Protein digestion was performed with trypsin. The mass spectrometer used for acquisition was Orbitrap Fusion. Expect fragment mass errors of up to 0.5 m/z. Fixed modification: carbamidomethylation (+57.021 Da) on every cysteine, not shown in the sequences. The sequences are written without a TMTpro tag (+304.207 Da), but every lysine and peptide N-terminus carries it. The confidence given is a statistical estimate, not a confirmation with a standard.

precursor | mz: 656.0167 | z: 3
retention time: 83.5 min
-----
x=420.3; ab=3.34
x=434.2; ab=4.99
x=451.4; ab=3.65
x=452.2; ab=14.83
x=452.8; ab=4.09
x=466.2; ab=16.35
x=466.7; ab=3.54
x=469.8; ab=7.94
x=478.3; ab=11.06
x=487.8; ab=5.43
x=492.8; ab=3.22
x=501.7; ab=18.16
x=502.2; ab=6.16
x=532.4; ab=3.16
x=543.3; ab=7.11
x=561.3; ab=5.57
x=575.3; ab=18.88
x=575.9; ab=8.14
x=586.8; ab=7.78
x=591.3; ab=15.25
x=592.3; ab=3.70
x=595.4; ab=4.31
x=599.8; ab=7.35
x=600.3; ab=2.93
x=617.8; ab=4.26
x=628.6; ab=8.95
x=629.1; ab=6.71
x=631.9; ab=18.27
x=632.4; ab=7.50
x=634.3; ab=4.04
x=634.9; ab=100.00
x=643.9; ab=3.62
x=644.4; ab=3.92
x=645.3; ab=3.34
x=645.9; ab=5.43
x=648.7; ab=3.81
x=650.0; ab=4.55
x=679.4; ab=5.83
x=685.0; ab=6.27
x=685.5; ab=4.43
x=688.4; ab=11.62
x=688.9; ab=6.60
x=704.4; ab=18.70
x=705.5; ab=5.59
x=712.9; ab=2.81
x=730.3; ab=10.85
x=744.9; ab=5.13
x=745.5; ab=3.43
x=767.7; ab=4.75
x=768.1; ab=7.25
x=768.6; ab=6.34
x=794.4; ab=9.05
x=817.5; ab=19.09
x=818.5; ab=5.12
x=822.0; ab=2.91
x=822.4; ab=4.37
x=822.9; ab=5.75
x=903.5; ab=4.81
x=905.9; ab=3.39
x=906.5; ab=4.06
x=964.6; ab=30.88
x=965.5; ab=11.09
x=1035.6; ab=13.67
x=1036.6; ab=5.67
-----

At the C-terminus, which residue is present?
Residue: arginine (R).

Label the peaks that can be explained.
y8: 964.6
y7: 817.5
b7^2: 575.3
y6: 704.4
b8^2: 631.9
b6^2: 501.7
b5^2: 466.2
y5: 591.3
y9: 1035.6
b9^2: 688.4
y8 isotope: 965.5
y4: 478.3
b4: 794.4
y10^2: 586.8
b3: 679.4
y9 isotope: 1036.6
y6 isotope: 705.5
b10^2: 744.9
y7 isotope: 818.5
y11^2: 644.4
y5 isotope: 592.3
b2: 532.4

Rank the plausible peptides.
1. QVM[Oxidation]DHAFLLLSSER (confidence 0.99)

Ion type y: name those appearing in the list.
y4, y5, y6, y7, y8, y9, y10 and y11.

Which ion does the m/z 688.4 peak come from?
Assignment for m/z 688.4: b9^2, i.e. the first 9 residues (QVMDHAFLL), charge 2+.

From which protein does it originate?
Protein-glutamine gamma-glutamyltransferase 4 (TGM4, A0A5F8AHV0), residues 449 to 462; the same sequence is also encoded elsewhere (other genes: 1).

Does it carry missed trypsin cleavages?
None present.